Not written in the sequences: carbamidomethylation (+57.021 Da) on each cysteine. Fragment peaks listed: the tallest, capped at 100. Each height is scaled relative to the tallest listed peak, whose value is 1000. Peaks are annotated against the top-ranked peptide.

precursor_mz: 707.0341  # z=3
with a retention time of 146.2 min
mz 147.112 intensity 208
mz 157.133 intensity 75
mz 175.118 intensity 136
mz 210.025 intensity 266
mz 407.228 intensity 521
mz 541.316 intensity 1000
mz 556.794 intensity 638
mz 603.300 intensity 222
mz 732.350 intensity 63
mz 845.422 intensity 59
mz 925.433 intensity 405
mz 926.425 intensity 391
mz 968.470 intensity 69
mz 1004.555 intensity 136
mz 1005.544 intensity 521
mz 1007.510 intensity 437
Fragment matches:
y1 +R	175.118
y4 +HYQ	603.300
y5 +E	732.350
y6 +L	845.422
y9²⁺ +PGL	556.794
b8	1007.510
a2	157.133
Candidates:
- ALDLWRDHPGLLEHYQR: 90%
Mods: none
Mass error: +2.2 ppm
Intensity explained: 32%
Observed mass: 2118.080 Da

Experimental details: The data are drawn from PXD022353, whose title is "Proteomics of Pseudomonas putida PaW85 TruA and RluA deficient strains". The biological material was derived from Pseudomonas putida KT2440. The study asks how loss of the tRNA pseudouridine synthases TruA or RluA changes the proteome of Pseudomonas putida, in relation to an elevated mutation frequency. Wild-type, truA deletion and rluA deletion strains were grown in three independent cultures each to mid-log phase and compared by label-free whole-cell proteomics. Conditions of this sample: strain: PaW85 (KT2440 isogenic); material: whole cells; genotype: wild type; medium: M9 glucose + casamino acids; time: mid-log phase. Digested with trypsin. The instrument was LTQ Orbitrap XL.